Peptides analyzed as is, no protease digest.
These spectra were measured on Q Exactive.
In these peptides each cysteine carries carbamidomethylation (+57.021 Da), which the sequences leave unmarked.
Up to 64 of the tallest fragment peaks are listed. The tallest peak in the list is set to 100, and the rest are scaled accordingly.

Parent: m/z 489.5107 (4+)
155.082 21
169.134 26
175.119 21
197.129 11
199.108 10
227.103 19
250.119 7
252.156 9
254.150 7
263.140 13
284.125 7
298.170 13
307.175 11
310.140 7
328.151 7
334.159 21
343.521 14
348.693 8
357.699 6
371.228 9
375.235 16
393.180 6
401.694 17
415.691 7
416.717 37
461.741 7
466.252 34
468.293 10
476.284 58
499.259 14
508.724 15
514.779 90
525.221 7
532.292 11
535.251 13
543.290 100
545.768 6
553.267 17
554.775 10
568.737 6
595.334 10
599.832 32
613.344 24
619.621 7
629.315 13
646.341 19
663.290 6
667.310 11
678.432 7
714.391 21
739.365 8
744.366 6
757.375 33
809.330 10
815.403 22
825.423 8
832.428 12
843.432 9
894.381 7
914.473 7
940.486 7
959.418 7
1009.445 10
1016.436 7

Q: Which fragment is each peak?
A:
m/z 175.119: y1
m/z 252.156: y4++
m/z 832.428: y7
m/z 416.717: y7++
m/z 466.252: y8++
m/z 514.779: y9++
m/z 343.521: y9+++
m/z 543.290: y10++
m/z 599.832: y11++
m/z 371.228: b3
m/z 629.315: b5
m/z 757.375: b6
m/z 744.366: y6-NH3
m/z 815.403: y7-NH3
m/z 914.473: y8-NH3
m/z 739.365: b6-H2O
m/z 155.082: internal-GP
m/z 169.134: internal-PV-CO
m/z 197.129: internal-PV
m/z 254.150: internal-GPV

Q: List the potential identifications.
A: KELEEQLGPVAEETRAR
Chance of being right: 0.99